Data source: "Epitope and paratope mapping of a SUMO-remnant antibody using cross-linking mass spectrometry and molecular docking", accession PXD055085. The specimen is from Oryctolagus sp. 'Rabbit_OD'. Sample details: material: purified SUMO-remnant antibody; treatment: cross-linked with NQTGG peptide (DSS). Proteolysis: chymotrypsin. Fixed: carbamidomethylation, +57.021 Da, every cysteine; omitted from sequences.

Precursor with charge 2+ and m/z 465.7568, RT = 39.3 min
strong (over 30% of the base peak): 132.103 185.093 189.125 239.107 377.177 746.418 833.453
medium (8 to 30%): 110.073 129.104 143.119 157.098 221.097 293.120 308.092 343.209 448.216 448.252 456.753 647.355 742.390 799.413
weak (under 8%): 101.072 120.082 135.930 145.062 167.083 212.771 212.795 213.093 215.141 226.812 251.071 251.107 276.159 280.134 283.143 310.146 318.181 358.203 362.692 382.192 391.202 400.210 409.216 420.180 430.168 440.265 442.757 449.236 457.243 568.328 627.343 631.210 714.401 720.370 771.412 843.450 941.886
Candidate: PSVRQSSGL
Posterior probability: 0.99
Modifications: none
Chemical formula: C38H67N13O14
Calculated mass: 929.4930 Da
Error: +6.4 ppm
Explained intensity: 47%
Cleavages seen: 8 of 8
Residues whose order the peaks leave open: none
Peak annotations: 132.103 y1, 189.125 y2, 276.159 y3, 647.355 y6, 746.418 y7, 833.453 y8, 185.093 b2, 440.265 b4, 568.328 b5, 742.390 b7, 799.413 b8, 400.210 b8++, 167.083 b2-H2O, 362.692 b7-H2O++, 391.202 b8-H2O++, 157.098 a2, 771.412 a8, 456.753 parent-H2O++, 457.243 parent-NH3++, 145.062 internal SG, 343.209 internal SVR, 101.072 imm. Q